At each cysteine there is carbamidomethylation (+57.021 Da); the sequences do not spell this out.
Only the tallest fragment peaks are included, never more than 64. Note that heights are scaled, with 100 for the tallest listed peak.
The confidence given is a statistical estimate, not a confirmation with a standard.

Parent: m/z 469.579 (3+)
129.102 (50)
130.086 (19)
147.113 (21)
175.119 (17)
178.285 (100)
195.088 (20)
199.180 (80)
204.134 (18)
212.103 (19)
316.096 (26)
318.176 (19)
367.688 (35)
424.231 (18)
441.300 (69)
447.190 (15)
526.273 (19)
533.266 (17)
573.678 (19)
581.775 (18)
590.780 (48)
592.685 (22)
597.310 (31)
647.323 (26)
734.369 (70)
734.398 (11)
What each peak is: 147.113 is y1 +K, 204.134 is y2 +G, 318.176 is y3 +N, 526.273 is y5 +AH, 597.310 is y6 +A, 734.369 is y7 +H, 367.688 is y7^2+, 424.231 is y8^2+ +I, 533.266 is y10^2+ +SM, 590.780 is y11^2+ +D, 647.323 is y12^2+ +I, 129.102 is y1-18, 130.086 is y1-17, 581.775 is y11-18^2+, 199.180 is a2, 447.190 is int. IDSM
Candidates, best first:
1) IIDSMIHAAHNGK, 99%
Modified residues: none | Theoretical neutral mass: 1405.7136 Da | Share of listed intensity explained: 63% | Backbone bonds with an ion: 10 of 12 | Source protein: Polyphosphate kinase (ppk, P0A7B2) | Taxon: Escherichia coli | Order not shown by the fragments: S4-M5, A9-H10

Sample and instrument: In terms of species, the sample is from Escherichia coli. The protease used was trypsin. The measurements were made on Orbitrap Fusion Lumos.